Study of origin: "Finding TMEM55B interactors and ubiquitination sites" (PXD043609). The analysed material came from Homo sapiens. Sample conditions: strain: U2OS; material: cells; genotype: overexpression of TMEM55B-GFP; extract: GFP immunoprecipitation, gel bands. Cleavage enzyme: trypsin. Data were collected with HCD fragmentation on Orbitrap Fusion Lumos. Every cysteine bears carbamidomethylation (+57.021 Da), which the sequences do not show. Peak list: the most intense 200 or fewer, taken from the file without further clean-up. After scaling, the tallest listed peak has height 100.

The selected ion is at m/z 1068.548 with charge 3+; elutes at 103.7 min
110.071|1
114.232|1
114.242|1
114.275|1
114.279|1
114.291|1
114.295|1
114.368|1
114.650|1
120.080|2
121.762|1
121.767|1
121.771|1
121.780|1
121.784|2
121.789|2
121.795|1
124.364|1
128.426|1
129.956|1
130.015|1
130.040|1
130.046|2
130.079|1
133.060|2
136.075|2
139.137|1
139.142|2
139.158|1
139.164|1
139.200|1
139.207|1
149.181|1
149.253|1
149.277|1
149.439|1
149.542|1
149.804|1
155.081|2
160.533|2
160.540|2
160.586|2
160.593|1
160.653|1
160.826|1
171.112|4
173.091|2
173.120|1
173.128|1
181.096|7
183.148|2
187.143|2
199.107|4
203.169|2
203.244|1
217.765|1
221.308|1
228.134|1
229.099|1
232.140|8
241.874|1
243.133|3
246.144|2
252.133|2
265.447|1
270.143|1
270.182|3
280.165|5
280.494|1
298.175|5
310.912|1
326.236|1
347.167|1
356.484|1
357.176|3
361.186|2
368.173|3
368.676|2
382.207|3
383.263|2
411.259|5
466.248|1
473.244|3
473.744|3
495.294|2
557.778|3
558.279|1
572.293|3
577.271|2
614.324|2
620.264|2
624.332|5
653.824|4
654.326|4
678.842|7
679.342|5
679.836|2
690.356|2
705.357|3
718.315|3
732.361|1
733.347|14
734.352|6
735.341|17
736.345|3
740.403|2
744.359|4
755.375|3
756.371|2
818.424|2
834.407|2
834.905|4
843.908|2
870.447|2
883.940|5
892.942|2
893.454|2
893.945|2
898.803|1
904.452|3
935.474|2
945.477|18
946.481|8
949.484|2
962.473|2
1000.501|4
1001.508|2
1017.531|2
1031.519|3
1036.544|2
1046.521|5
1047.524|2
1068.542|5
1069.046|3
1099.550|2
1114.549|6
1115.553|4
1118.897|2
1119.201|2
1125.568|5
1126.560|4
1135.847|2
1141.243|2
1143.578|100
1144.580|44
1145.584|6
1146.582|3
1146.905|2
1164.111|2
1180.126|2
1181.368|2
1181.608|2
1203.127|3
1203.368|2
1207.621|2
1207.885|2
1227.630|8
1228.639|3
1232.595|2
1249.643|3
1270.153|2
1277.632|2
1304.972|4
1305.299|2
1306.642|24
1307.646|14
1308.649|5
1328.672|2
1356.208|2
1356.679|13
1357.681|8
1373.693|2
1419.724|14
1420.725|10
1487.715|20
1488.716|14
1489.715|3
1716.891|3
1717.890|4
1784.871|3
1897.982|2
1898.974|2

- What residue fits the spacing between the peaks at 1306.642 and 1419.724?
  Between the peaks lies a gap of 113.082, matching leucine or isoleucine (L/I), for which the residue mass is 113.084.

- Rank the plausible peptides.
  FMFHGLPGLNIEMPTVLYPTPLPQYDGR
Confidence: probable, 90%

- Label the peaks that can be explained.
  232.140 [y2 +GR] | 347.167 [y3 +D] | 735.341 [y6 +PQY] | 368.173 [y6++] | 945.477 [y8 +PL] | 473.244 [y8++] | 1046.521 [y9 +T] | 1143.578 [y10 +P] | 572.293 [y10++] | 1306.642 [y11 +Y] | 653.824 [y11++] | 1419.724 [y12 +L] | 1716.891 [y15 +PTV] | 620.264 [b5] | 733.347 [b6 +L] | 1000.501 [b9 +PGL] | 1114.549 [b10 +N] | 557.778 [b10++] | 1227.630 [b11 +I] | 614.324 [b11++] | 1356.679 [b12 +E] | 678.842 [b12++] | 1487.715 [b13 +M] | 744.359 [b13++] | 1784.871 [b16 +PTV] | 892.942 [b16++] | 1897.982 [b17 +L] | 949.484 [b17++] | 718.315 [y6-NH3] | 1125.568 [y10-H2O] | 834.407 [b15-H2O++] | 834.905 [b15-NH3++] | 883.940 [b16-H2O++] | 705.357 [a6] | 1328.672 [a12] | 1068.542 [parent+++] | 155.081 [PG internal] | 171.112 [GL internal] | 181.096 [PT-H2O internal] | 199.107 [PT internal] | 228.134 [LN internal] | 229.099 [MP internal] | 243.133 [IE internal] | 280.165 [PTV-H2O internal] | 298.175 [PTV internal] | 357.176 [NIE internal] | 382.207 [PGLN internal] | 411.259 [PTVL internal] | 495.294 [PGLNI internal] | 624.332 [PGLNIE internal] | 110.071 [Imm-H] | 120.080 [Imm-F] | 136.075 [Imm-Y] | 368.676 [y6++ isotope] | 473.744 [y8++ isotope] | 558.279 [b10++ isotope] | 654.326 [y11++ isotope] | 679.342 [b12++ isotope] | 734.352 [b6 isotope] | 736.345 [y6 isotope] | 946.481 [y8 isotope] | 1001.508 [b9 isotope] | 1047.524 [y9 isotope] | 1115.553 [b10 isotope] | 1144.580 [y10 isotope] | 1145.584 [y10 2nd isotope] | 1146.582 [y10 3rd isotope] | 1228.639 [b11 isotope] | 1307.646 [y11 isotope] | 1308.649 [y11 2nd isotope] | 1357.681 [b12 isotope] | 1420.725 [y12 isotope] | 1488.716 [b13 isotope] | 1489.715 [b13 2nd isotope] | 1717.890 [y15 isotope] | 1898.974 [b17 isotope]

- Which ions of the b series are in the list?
  b5, b6, b9, b10, b11, b12, b13, b16 and b17.

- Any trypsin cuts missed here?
  The peptide contains none.

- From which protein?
  HEAT repeat-containing protein 6 (HEATR6, Q6AI08), residues 269 to 296.